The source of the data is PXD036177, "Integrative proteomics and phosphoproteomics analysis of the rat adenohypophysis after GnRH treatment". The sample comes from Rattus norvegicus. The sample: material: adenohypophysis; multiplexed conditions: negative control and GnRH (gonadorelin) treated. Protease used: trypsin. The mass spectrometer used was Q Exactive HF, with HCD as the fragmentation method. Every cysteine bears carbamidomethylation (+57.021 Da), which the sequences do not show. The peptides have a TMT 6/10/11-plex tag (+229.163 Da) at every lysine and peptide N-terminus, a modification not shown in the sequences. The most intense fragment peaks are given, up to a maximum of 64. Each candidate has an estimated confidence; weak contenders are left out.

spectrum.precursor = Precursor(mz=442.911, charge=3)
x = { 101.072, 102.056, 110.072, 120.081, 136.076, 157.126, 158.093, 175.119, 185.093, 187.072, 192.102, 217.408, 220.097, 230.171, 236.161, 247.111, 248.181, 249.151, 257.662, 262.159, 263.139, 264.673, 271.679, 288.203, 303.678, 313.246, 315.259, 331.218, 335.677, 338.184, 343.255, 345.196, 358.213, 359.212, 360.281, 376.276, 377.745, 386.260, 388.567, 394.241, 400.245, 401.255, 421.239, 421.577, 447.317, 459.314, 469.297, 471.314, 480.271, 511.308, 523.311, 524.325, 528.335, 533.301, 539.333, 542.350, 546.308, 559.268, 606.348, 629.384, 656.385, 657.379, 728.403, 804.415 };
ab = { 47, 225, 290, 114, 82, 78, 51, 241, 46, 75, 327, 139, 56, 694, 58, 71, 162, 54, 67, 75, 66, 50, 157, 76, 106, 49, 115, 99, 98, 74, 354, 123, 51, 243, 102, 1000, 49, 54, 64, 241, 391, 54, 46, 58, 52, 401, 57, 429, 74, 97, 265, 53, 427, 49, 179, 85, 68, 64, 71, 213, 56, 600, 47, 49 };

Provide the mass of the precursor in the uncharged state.
It is 1325.711 Da, since (m/z − 1.00728) × 3 gives that value.

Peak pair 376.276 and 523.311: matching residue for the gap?
That is a gap of 147.035, so it matches methionine (M) with oxidation (residue mass 147.035).

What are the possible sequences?
LQGEM[Oxidation]M[Oxidation]K (very high, 99%)

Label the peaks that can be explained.
376.276 y1 | 523.311 y2 | 262.159 y2^2+ | 335.677 y3^2+ | 343.255 b1 | 471.314 b2 | 528.335 b3 | 657.379 b4 | 804.415 b5 | 459.314 y2-CH4SO | 606.348 y3-CH4SO | 303.678 y3-CH4SO^2+ | 511.308 b3-NH3 | 315.259 a1 | 629.384 a4 | 421.577 prec-CH4SO^3+ | 101.072 imm(Q) | 102.056 imm(E) | 230.171 whole tag

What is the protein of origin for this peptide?
Vesicle-associated membrane protein-associated protein A (Vapa, Q9Z270), residues 182 to 188.

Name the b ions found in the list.
b1, b2, b3, b4 and b5.

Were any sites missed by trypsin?
None present.